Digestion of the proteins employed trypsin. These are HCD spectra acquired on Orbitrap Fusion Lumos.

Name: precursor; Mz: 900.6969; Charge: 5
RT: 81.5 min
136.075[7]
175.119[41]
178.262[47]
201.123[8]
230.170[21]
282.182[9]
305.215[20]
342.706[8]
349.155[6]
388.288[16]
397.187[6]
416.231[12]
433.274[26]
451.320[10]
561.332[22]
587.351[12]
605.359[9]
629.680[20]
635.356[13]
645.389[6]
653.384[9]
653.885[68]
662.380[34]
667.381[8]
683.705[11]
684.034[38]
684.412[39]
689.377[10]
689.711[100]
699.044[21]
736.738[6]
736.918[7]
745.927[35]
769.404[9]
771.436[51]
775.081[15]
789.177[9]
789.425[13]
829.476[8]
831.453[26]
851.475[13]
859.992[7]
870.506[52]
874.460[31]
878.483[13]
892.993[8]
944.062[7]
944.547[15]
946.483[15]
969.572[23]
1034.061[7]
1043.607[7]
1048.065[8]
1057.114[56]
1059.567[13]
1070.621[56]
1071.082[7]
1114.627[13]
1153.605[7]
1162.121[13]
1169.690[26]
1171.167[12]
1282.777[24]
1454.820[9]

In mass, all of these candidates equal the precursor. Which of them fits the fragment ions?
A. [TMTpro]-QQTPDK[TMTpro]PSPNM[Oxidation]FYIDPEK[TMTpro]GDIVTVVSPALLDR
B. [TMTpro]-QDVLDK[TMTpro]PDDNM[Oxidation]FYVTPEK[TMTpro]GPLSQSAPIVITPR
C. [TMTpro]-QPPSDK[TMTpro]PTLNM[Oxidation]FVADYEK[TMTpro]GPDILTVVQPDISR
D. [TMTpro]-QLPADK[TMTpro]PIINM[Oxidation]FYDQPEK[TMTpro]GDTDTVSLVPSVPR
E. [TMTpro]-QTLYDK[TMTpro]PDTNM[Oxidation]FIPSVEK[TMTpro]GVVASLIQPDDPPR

Choice A, [TMTpro]-QQTPDK[TMTpro]PSPNM[Oxidation]FYIDPEK[TMTpro]GDIVTVVSPALLDR. Totals of matched b and y ions: 21 for A, 2 for B, 2 for C, 3 for D and 3 for E.

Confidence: almost certain
Marked peaks:
mz,ion
653.885,b6^2
1070.621,y10
1057.114,y17^2
870.506,y8
771.436,y7
175.119,y1
745.927,b8^2
662.380,b3
874.460,b5
1169.690,y11
831.453,internal PEK[TMTpro]GD
433.274,b1
1282.777,y12
969.572,y9
561.332,b2
305.215,tag ion
1114.627,y18^2
851.475,b10^2
1171.167,y19^2
587.351,y5
605.359,internal K[TMTpro]GD
1454.820,y14
282.182,internal PAL
342.706,y6^2
667.381,y6-17
829.476,internal PDK[TMTpro]PS
201.123,internal VT
736.918,b8-18^2
944.062,y15^2
136.075,Imm-Y
645.389,internal PDK[TMTpro]